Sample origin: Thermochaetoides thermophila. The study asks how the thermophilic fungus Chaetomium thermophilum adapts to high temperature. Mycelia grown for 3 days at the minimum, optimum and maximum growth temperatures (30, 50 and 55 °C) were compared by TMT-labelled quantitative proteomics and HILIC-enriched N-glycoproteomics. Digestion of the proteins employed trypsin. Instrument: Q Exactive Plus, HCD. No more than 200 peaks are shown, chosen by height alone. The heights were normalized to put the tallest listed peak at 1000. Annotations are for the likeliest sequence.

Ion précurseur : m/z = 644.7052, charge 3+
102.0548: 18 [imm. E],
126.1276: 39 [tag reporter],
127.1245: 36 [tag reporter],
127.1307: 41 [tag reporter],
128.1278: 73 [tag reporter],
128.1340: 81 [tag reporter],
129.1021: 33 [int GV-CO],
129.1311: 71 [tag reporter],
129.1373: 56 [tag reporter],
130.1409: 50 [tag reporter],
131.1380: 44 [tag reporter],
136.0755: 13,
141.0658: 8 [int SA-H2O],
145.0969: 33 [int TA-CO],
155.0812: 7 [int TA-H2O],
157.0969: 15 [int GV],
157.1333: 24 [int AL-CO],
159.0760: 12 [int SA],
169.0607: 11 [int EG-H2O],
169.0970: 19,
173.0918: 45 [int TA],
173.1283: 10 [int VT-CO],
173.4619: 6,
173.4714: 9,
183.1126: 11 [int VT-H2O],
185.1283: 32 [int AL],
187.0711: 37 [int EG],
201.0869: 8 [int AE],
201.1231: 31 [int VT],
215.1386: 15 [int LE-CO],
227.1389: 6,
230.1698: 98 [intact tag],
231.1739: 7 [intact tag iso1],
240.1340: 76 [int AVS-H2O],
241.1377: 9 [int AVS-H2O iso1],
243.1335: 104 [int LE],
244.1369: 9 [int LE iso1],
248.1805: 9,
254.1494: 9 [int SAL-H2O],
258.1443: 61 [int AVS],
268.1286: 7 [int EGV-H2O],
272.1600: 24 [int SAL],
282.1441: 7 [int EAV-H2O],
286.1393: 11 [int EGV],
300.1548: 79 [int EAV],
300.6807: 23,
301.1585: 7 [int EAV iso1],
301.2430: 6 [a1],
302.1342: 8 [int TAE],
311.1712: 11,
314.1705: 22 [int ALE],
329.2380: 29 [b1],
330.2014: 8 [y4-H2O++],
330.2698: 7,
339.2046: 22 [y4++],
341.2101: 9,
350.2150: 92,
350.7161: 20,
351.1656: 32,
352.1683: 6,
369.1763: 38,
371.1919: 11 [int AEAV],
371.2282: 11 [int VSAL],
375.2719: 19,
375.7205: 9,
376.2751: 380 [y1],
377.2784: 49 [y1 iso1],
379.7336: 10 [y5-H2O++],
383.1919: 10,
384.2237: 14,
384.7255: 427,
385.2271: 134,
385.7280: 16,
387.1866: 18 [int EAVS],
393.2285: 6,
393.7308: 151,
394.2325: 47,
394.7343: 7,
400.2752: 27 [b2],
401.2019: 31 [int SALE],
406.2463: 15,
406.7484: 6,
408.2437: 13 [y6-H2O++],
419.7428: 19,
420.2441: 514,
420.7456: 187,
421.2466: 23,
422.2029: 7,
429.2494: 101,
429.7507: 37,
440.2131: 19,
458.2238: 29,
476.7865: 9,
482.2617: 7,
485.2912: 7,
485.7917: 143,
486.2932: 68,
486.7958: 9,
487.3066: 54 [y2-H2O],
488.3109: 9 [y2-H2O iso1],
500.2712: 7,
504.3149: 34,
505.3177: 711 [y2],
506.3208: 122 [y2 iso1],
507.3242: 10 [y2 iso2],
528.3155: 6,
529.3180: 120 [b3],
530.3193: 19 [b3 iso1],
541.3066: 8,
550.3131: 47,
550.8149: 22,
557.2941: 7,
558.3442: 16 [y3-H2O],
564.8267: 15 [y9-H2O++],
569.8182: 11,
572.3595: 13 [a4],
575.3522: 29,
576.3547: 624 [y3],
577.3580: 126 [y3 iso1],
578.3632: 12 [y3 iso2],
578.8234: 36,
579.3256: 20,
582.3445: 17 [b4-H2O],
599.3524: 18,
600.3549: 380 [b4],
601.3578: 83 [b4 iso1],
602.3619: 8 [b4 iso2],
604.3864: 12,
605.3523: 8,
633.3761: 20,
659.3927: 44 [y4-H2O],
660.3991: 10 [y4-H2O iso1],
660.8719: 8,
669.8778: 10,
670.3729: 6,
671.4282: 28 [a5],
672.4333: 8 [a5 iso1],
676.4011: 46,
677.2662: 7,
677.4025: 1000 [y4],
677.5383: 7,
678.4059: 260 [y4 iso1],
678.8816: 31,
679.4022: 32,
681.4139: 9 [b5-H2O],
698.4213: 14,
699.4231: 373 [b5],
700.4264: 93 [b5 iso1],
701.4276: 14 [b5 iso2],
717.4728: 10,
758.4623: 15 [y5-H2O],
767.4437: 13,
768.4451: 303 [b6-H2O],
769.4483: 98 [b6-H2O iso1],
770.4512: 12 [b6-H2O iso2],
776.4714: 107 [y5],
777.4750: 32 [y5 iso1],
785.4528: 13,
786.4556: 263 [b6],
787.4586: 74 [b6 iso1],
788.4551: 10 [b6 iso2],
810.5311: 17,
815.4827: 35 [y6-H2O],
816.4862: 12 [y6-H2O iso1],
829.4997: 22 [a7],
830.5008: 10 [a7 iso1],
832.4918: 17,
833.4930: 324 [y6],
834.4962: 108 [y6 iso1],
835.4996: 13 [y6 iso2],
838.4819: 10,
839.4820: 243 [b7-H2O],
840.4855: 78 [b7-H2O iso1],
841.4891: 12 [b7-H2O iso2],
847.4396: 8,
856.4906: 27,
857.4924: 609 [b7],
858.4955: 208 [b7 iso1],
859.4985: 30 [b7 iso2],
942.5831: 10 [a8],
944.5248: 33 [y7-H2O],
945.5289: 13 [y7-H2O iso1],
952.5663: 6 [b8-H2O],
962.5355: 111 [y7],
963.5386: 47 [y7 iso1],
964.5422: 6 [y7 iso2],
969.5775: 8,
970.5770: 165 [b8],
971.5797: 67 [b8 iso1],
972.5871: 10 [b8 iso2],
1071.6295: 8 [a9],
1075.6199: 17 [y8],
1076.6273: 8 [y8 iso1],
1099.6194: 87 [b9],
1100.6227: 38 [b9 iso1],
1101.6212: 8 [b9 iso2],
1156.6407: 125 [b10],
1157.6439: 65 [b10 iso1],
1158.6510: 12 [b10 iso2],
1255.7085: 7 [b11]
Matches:
- (tmt)-VAEAVSALEGVTAEK(tmt) (prob. 99%)
Modified residues: a TMT 6/10/11-plex tag on the N-terminus and a TMT 6/10/11-plex tag on K15; Molecular formula: C79[13C]8H148N18[15N]2O28; Monoisotopic mass: 1931.0981 Da; Precursor mass error: -2.2 ppm; From protein: Cytochrome b-c1 complex subunit 2, mitochondrial (CTHT_0007240, G0RYM7); Residues: 407-421; Order not fixed by the main ion series: none